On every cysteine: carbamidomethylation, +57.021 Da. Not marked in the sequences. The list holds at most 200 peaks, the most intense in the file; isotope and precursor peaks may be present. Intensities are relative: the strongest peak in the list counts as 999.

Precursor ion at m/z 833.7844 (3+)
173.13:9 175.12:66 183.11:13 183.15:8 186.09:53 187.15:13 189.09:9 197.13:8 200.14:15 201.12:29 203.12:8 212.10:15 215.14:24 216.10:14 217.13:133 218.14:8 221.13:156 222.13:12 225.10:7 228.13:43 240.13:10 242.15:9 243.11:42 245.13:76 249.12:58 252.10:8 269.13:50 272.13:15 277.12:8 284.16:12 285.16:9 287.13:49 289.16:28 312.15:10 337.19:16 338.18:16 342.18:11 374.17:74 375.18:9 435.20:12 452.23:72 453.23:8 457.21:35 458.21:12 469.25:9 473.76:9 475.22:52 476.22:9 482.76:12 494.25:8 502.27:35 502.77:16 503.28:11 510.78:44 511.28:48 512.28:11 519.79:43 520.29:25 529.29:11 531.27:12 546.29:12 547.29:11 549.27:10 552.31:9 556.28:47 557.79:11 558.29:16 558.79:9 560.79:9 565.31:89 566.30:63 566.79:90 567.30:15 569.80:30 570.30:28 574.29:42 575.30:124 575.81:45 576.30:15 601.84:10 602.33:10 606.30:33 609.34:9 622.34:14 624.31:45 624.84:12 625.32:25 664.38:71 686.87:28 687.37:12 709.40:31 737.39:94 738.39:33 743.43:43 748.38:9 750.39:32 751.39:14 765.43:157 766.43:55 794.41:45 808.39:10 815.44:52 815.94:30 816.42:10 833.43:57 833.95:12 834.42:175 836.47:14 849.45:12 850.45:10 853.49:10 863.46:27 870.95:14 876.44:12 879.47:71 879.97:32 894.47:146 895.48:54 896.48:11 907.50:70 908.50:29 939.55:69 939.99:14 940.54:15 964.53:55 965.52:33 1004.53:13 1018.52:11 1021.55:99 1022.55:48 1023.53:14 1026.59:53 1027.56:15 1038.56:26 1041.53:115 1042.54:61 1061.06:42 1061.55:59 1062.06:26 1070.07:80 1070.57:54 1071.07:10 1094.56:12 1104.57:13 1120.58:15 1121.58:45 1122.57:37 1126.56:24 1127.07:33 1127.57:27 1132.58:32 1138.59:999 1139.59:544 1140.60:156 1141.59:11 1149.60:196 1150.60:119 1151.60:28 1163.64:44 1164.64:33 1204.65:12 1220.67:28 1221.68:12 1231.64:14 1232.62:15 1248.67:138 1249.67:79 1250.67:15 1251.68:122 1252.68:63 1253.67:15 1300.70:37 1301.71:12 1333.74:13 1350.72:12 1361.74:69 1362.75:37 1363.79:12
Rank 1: ANTLSHIGLNQVIPFETVIYNR, probability 0.99
Modifications: none
Theoretical neutral mass: 2498.3282 Da
Matched intensity: 70%
From protein: C1q domain-containing protein (DPMN_087545, A0A9D4KSK7)
Location: 101-122
Precursor neutral mass: 2498.331 Da
Peak annotations: 173.13 internal LS-CO, 175.12 y1, 183.11 internal LS-H2O, 186.09 b2, 187.15 internal TL-CO, 197.13 internal TL-H2O, 200.14 internal LN-CO, 201.12 internal LS, 215.14 internal TL, 216.10 internal NT, 217.13 internal PF-CO, 218.14 internal PF-CO isotope, 225.10 internal SH, 228.13 internal LN, 243.11 internal NQ, 245.13 internal PF, 249.12 internal FE-CO, 269.13 b3-H2O, 272.13 y2-NH3, 277.12 internal FE, 285.16 internal GLN, 287.13 b3, 289.16 y2, 338.18 internal LSH, 342.18 internal NQV, 374.17 internal PFE, 375.18 internal PFE isotope, 435.20 y3-NH3, 452.23 y3, 453.23 y3 isotope, 475.22 internal PFET, 476.22 internal PFET isotope, 502.27 b10-H2O^2, 511.28 b10^2, 560.79 y9-H2O^2, 565.31 y4, 566.30 b11-H2O^2, 566.79 b11-NH3^2, 567.30 b11-NH3^2 isotope, 569.80 y9^2, 570.30 y9^2 isotope, 574.29 internal PFETV, 575.30 b11^2, 575.81 b11^2 isotope, 576.30 b11^2 2nd isotope, 606.30 b6-H2O, 624.31 b6, 624.84 b12^2, 664.38 y5, 687.37 internal PFETVI, 709.40 a7, 737.39 b7, 738.39 b7 isotope, 765.43 y6, 766.43 y6 isotope, 794.41 b8, 894.47 y7, 895.48 y7 isotope, 896.48 y7 2nd isotope, 907.50 b9, 1021.55 b10, 1022.55 b10 isotope, 1023.53 y8-H2O, 1041.53 y8, 1042.54 y8 isotope, 1120.58 y9-H2O, 1132.58 b11-NH3, 1138.59 y9, 1139.59 y9 isotope, 1140.60 y9 2nd isotope, 1149.60 b11, 1150.60 b11 isotope, 1151.60 b11 2nd isotope, 1220.67 a12, 1221.68 a12 isotope, 1231.64 b12-NH3, 1248.67 b12, 1249.67 b12 isotope, 1250.67 b12 2nd isotope, 1251.68 y10, 1252.68 y10 isotope, 1253.67 y10 2nd isotope, 1361.74 b13, 1362.75 b13 isotope

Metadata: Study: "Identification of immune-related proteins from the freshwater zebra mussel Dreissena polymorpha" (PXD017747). Biological source: Dreissena polymorpha. Enzymatic digestion was performed using trypsin. Instrument | Q Exactive HF.